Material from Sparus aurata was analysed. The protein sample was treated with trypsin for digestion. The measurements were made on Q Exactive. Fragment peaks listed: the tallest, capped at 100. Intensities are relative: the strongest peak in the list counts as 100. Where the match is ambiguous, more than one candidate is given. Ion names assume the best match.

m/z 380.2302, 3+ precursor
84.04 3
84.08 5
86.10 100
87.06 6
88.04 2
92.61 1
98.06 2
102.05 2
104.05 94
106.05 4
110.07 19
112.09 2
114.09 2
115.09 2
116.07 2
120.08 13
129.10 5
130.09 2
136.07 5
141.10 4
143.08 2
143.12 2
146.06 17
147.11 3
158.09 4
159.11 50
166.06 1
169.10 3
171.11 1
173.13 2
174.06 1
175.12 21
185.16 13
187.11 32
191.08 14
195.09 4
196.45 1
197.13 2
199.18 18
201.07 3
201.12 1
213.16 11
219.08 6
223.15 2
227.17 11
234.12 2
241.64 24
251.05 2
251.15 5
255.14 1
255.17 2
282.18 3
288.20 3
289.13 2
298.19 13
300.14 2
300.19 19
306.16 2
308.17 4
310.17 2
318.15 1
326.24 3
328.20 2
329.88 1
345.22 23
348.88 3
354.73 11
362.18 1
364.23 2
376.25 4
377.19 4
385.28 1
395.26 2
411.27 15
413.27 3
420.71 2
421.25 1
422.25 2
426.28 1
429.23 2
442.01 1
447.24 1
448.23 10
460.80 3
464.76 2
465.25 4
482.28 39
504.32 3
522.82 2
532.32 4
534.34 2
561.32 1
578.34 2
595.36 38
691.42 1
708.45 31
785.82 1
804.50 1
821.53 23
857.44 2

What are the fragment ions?
y1	175.12
y2	288.20
y3	345.22
y4	482.28
y4^2+	241.64
y5	595.36
y5^2+	298.19
y6	708.45
y6^2+	354.73
y7	821.53
y7^2+	411.27
y8^2+	460.80
y9^2+	504.32
b2	219.08
b3	318.15
y1-NH3	158.09
y3-NH3	328.20
y4-NH3	465.25
y5-NH3	578.34
y6-NH3	691.42
y7-NH3	804.50
b2-H2O	201.07
b3-H2O	300.14
a2	191.08
internal GI-CO	143.12
internal SV-CO	159.11
internal SV-H2O	169.10
internal GI	171.11
internal VL-CO	185.16
internal SV	187.11
internal HG	195.09
internal LL-CO	199.18
internal VL	213.16
internal LH-CO	223.15
internal LL	227.17
internal LH	251.15
internal SVL-H2O	282.18
internal SVL	300.19
internal LHG	308.17
internal VLL	326.24
internal LLH	364.23
internal SVLL	413.27
internal LLHG	421.25
imm L/I	86.10
imm M	104.05
imm H	110.07
imm R-NH3	112.09

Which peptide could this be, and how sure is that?
MSVLLLHGIR
Certainty: 99%